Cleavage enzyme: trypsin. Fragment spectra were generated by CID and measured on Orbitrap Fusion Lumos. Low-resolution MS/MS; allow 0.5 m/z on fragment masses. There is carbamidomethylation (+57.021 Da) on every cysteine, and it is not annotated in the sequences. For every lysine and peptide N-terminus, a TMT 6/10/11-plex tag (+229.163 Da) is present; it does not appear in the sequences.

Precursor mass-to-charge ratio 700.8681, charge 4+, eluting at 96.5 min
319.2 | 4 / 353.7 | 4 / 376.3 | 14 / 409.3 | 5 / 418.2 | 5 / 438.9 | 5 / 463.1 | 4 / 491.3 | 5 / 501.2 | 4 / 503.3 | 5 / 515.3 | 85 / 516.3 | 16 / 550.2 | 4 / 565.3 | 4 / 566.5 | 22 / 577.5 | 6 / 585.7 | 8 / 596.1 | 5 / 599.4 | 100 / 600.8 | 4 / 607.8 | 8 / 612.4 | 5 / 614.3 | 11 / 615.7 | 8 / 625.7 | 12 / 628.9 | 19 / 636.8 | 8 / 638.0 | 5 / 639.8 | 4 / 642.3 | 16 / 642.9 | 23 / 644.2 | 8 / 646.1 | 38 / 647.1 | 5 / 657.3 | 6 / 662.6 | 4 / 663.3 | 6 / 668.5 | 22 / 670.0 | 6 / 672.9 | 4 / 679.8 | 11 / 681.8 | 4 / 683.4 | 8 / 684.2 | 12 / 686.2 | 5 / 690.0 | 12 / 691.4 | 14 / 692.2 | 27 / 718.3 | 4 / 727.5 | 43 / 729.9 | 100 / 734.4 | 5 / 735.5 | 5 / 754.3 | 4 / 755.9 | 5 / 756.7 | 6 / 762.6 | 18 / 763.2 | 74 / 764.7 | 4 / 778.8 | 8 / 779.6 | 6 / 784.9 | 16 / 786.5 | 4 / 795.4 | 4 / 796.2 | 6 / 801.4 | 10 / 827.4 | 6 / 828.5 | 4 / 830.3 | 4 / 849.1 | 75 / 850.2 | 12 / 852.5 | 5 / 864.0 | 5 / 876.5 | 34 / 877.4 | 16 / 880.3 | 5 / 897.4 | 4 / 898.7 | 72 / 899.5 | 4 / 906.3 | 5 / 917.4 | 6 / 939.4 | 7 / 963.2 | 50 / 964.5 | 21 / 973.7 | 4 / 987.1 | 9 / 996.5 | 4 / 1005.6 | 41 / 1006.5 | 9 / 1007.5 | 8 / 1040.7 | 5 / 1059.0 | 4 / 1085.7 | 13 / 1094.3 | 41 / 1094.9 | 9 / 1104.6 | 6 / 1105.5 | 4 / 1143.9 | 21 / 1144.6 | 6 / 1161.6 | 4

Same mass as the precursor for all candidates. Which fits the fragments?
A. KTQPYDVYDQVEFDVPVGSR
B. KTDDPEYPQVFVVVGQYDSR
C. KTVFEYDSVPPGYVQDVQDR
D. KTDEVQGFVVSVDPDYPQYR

A = KTQPYDVYDQVEFDVPVGSR. b and y ion matches: 19 for A, 5 for B, 5 for C and 2 for D.

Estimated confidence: 99%
Peak annotations: y3 at 319.2; y4 at 418.2; y5 at 515.3; y5 M+1 at 516.3; y6 at 614.3; b7^2 at 646.1; b8^2 at 727.5; b9^2 at 784.9; b10^2 at 849.1; y8 at 876.5; y8 M+1 at 877.4; b11^2 at 898.7; b12^2 at 963.2; y9 at 1005.6; y9 M+1 at 1006.5; b14^2 at 1094.3; y10 at 1104.6; y10 M+1 at 1105.5; b15^2 at 1143.9